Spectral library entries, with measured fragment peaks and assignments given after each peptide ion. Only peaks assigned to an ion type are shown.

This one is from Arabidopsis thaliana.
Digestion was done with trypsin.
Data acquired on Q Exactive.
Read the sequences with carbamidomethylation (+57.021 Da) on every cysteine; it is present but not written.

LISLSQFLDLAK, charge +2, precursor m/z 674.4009
120.0820[0.10] [imm F]
129.1030[0.08] [y1-H2O]
130.0870[0.04] [y1-NH3]
147.1140[0.07] [y1]
199.1820[1.00] [a2]
201.1250[0.18] [y2-NH3]
216.0990[0.09] [internal SQ]
218.1520[0.08] [y2]
227.1770[0.32] [b2]
229.1190[0.07] [internal LD]
288.1570[0.03] [internal SLS]
296.1980[0.19] [b3-H2O]
314.2090[0.16] [b3]
331.2360[0.11] [y3]
363.1690[0.06] [internal SQF]
376.1900[0.05] [internal FLD]
416.2140[0.03] [internal SLSQ]
446.2640[0.16] [y4]
476.2550[0.04] [internal LSQF]
559.3510[0.12] [y5]
706.4190[0.19] [y6]
817.4520[0.09] [y7-NH3]
834.4750[0.09] [y7]
921.5100[0.43] [y8]
1034.5900[0.12] [y9]
1103.6121[0.04] [y10-H2O]
1121.6281[0.71] [y10]
1234.7070[0.03] [y11]
Confidence in the match: confident

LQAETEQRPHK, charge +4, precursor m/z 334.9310
129.1030[1.00] [y1-H2O]
130.0870[0.43] [y1-NH3]
147.1140[0.44] [y1]
225.1250[0.15] [b2-NH3]
242.1510[0.49] [b2]
266.1610[0.04] [y2-H2O]
313.1890[0.27] [b3]
324.6850[0.14] [y5-NH3²⁺]
333.1980[0.05] [y5²⁺]
381.2280[0.06] [y3]
388.7090[0.20] [y6-H2O²⁺]
397.7200[0.11] [y6²⁺]
439.2400[0.05] [y7-H2O²⁺]
448.2430[0.13] [y7²⁺]
503.7580[0.14] [y8-H2O²⁺]
665.3850[0.07] [y5]
Confidence in the match: confident

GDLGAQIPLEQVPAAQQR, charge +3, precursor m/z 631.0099
129.0670[0.02] [internal GA]
141.1030[0.03] [internal PA-CO]
169.0980[0.06] [internal PA]
175.1200[0.09] [y1]
183.1510[0.05] [internal IP-CO]
211.1450[0.06] [internal IP]
240.0980[0.02] [internal EQ-H2O]
257.1260[0.03] [internal QQ]
258.1090[0.02] [internal EQ]
286.1430[0.02] [b3]
335.6880[0.20] [y6²⁺]
340.1900[0.07] [internal PLE]
368.1980[0.02] [internal PAAQ]
370.2090[0.03] [internal LGAQ]
468.2480[0.13] [internal PLEQ]
502.2780[0.10] [y4]
524.2410[0.03] [b6-H2O]
542.2550[0.11] [b6]
573.3130[0.12] [y5]
637.3300[0.03] [b7-H2O]
653.3340[0.02] [y6-NH3]
655.3460[0.10] [b7]
670.3680[1.00] [y6]
769.4320[0.03] [y7]
917.5080[0.08] [y17²⁺]
1026.5320[0.02] [y9]
1122.5699[0.02] [b11]
1236.6760[0.02] [y11]
Confidence in the match: confident

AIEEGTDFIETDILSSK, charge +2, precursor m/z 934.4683
120.0820[0.17] [imm F]
129.1030[0.16] [y1-H2O]
130.0870[0.08] [y1-NH3]
147.1130[0.11] [y1]
157.1340[1.00] [a2]
185.1300[0.70] [b2]
213.0880[0.36] [internal ET-H2O]
215.1400[0.07] [internal IE-CO]
231.0980[0.12] [internal ET]
234.1460[0.16] [y2]
241.0830[0.19] [internal EE-H2O]
243.1350[0.10] [internal IE]
259.0930[0.22] [internal EE]
298.1050[0.09] [internal EEG-H2O]
314.1730[0.24] [b3]
316.1140[0.09] [internal EEG]
321.1790[0.45] [y3]
434.2630[0.40] [y4]
459.2140[0.10] [internal IETD]
547.3480[0.27] [y5]
662.3740[0.14] [y6]
763.4260[0.39] [y7]
874.4550[0.10] [y8-H2O]
892.4670[0.71] [y8]
1005.5520[0.47] [y9]
1152.6180[0.33] [y10]
1267.6500[0.27] [y11]
1368.7000[0.15] [y12]
1407.7100[0.09] [y13-H2O]
1425.7190[0.33] [y13]
1536.7640[0.08] [y14-H2O]
1554.7670[0.13] [y14]
1683.8130[0.08] [y15]
1684.8101[0.09] [y15 M+1]
Confidence in the match: confident